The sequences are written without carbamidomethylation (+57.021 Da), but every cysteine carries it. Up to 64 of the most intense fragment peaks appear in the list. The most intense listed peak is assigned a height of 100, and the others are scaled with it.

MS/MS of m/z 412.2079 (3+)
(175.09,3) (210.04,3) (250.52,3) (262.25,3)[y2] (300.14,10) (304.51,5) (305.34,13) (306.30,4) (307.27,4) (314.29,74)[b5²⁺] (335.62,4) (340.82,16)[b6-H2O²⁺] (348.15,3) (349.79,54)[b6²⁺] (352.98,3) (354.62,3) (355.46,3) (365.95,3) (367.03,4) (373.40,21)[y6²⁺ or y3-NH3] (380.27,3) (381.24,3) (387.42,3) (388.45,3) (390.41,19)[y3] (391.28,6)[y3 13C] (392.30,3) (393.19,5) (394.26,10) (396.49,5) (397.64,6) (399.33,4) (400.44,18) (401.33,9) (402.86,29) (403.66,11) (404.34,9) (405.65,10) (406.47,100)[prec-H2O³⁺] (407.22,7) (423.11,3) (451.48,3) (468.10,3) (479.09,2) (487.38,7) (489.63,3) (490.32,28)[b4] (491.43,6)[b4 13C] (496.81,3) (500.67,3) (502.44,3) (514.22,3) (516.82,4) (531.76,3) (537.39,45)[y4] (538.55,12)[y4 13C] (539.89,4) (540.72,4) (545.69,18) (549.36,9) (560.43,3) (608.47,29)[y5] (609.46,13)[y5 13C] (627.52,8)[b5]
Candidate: RAFDHAFQSR 99%
Modifications: none; Chemical formula: C54H79N19O15; Bonds covered: 5 of 9; Neutral mass: 1233.602 Da

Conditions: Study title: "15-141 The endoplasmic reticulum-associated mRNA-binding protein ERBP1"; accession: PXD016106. Sampled organism(s): Trypanosoma brucei. Recorded for this sample: material: bloodstream-form cells, affinity-purified protein complexes; extract: tandem affinity purification eluate. The protein sample was treated with trypsin for digestion. The measurements used LTQ Orbitrap as the mass spectrometer and CID for fragmentation. Fragment masses are of low resolution, good to about 0.5 m/z.